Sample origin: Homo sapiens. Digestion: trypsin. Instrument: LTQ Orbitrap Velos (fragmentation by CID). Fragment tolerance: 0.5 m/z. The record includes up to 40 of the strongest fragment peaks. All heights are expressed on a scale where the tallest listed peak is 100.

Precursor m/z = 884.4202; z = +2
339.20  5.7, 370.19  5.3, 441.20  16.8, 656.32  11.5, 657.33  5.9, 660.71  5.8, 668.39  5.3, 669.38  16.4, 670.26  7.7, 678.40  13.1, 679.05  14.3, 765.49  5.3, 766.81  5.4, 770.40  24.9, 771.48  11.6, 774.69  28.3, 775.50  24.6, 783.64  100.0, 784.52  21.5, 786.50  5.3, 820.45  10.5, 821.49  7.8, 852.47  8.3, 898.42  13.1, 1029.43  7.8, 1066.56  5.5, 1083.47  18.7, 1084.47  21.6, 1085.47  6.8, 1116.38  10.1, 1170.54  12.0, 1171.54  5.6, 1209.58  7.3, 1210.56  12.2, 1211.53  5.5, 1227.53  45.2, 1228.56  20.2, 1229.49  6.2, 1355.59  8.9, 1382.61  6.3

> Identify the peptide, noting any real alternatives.
DSPLQGSGQQNSQAGQR[Label:13C(6)15N(4)]
Conf.: 99%

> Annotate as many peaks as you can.
y3 at 370.19; y4 at 441.20; y6 at 656.32; b7-NH3 at 668.39; y13-H2O^2 at 669.38; y13^2 at 678.40; y7 at 770.40; y7+i at 771.48; y15^2 at 783.64; b9-H2O at 852.47; y8 at 898.42; y10-NH3 at 1066.56; y10 at 1083.47; a11 at 1084.47; y11 at 1170.54; y12-H2O at 1209.58; y12-NH3 at 1210.56; y12-NH3+i at 1211.53; y12 at 1227.53; y12+i at 1228.56; y13 at 1355.59

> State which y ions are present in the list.
y3, y4, y6, y7, y8, y10, y11, y12, y13 and y15.

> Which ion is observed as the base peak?
The peak at m/z 783.64 is the ion y15^2, which here means the last 15 residues (PLQGSGQQNSQAGQR), charge 2+.

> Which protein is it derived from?
Mitogen-activated protein kinase kinase kinase kinase 4 (MAP4K4, O95819), residues 638 to 654.

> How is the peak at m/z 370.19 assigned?
For m/z 370.19, the assignment is y3: the last 3 residues (GQR), charge 1+.